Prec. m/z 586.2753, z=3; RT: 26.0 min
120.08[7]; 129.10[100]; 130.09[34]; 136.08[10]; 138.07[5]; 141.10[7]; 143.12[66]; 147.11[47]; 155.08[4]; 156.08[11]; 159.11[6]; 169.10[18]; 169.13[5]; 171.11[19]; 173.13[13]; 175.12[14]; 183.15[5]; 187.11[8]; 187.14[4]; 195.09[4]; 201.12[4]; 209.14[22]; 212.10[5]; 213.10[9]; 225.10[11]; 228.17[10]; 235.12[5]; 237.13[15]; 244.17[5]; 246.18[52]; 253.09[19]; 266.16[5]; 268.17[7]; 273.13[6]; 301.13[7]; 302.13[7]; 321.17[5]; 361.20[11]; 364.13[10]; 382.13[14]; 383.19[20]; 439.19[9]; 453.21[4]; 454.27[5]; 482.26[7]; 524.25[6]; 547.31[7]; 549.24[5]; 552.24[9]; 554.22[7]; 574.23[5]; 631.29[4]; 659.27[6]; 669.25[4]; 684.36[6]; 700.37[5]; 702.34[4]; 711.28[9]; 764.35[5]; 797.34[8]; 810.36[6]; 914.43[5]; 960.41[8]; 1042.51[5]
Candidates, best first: {"AVEDHYKDDHSVDVK": "99%"}
Chemical formula: C75H113N21O28
Mass error: -1.3 ppm
Cleavages seen: 9 of 14
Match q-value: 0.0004
Cleavage: one end was not made by the enzyme
What each peak is:
129.10	y1-H2O
143.12	a2
246.18	y2
147.11	y1
130.09	y1-NH3
171.11	b2
382.13	int EDH
361.20	y3
364.13	int EDH-H2O
136.08	imm Y
228.17	y2-H2O
552.24	b5
439.19	int DHSV
797.34	b14-NH3++
302.13	int SVD
547.31	y5
524.25	a5
684.36	y6
1042.51	y9
914.43	y8

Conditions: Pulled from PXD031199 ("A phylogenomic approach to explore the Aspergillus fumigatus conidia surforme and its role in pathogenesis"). Recorded for this sample: material: conidial surface peptides (trypsin shaving); medium: potato dextrose agar. The proteins were cleaved with trypsin. Source instrument: Q Exactive HF.